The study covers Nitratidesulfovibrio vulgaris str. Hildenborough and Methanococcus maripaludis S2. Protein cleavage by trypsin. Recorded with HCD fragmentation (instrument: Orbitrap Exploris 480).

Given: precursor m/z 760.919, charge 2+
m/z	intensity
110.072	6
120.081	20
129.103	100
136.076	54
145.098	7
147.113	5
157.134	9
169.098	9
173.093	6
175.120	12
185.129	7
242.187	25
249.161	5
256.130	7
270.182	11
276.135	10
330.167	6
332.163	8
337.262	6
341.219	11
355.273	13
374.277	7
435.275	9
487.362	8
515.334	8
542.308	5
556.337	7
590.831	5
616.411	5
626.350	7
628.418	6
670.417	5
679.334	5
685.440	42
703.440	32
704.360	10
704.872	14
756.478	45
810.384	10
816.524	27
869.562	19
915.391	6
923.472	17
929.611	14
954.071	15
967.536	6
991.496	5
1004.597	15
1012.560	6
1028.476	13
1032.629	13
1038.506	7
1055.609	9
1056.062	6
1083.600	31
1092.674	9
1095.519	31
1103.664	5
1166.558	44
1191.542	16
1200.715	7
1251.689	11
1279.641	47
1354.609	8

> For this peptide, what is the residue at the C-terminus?
Arginine (R).

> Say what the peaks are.
1279.641 y11, 1166.558 y10, 1095.519 y9, 242.187 b2, 120.081 imm. F, 923.472 y7, 355.273 b3, 175.120 y1, 810.384 y6, 435.275 y3, 1038.506 y8, 337.262 b3-H2O

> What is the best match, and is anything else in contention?
LKLAGDLMEDLFR (confidence 0.99)
Likely also present: ATTLDM(ox)HELYYLLSEIKVK (3+, m/z 761.74): 147.113 y1, 173.093 b2, 374.277 y3, 487.362 y4, 616.411 y5, 703.440 y6, 816.524 y7, 915.391 b8, 929.611 y8, 1028.476 b9, 1092.674 y9, 1191.542 b10, 1354.609 b11